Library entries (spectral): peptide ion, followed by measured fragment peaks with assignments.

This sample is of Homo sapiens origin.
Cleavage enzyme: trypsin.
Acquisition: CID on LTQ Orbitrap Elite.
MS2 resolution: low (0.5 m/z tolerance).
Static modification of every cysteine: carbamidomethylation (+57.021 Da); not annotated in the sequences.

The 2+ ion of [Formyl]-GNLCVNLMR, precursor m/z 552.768
208.09 / 0.189
231.09 / 0.197
239.21 / 0.064
250.85 / 0.144
284.36 / 0.053
285.40 / 0.105 (a3)
306.28 / 0.538 (y2)
309.30 / 0.179
318.26 / 0.056
331.78 / 0.212
390.40 / 0.091
414.93 / 0.058
416.39 / 0.063
418.24 / 0.148
431.74 / 0.192
453.26 / 0.201 (y7++)
454.22 / 0.067
460.76 / 0.101
464.37 / 0.056
473.22 / 0.177 (b4)
498.87 / 0.121
510.25 / 0.099
561.36 / 0.066
572.36 / 0.136 (b5)
626.52 / 0.063
632.52 / 0.378 (y5)
633.32 / 0.088
646.25 / 0.082
665.44 / 0.260
685.86 / 0.069
775.64 / 0.210
778.57 / 0.137
782.48 / 0.048 (b7-NH3)
792.48 / 1.000 (y6)
799.55 / 0.256 (b7)
862.72 / 0.118
913.83 / 0.072
921.66 / 0.237
930.55 / 0.238 (b8)
996.76 / 0.148
How sure: 0.90

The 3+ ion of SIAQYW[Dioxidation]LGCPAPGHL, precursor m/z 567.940
296.34 / 0.173 (y6++)
406.20 / 0.084
423.23 / 0.169 (y4)
428.82 / 0.072
467.57 / 0.094 (b8-H2O++)
476.53 / 0.168 (b8++)
480.40 / 0.061
484.72 / 0.145
490.51 / 0.054
494.37 / 0.069 (y5)
511.06 / 0.161
528.87 / 0.070
535.36 / 0.123 (a5)
570.42 / 0.074 (y10++)
591.35 / 1.000 (y6)
592.44 / 0.133 (y6 13C)
602.37 / 0.056
604.85 / 0.084 (b10++)
616.84 / 0.060
627.43 / 0.069
651.58 / 0.068
657.07 / 0.055
677.17 / 0.282
677.79 / 0.056
680.01 / 0.055 (b12-H2O++)
744.14 / 0.068
751.67 / 0.092 (y13++)
759.38 / 0.070
781.48 / 0.162 (b6)
792.04 / 0.077
794.93 / 0.055
813.43 / 0.077
849.91 / 0.093
850.94 / 0.066
894.42 / 0.096 (b7)
912.48 / 0.068
951.59 / 0.105 (b8)
1094.59 / 0.061 (b9-NH3)
1111.55 / 0.059 (b9)
1215.58 / 0.080
How sure: 0.85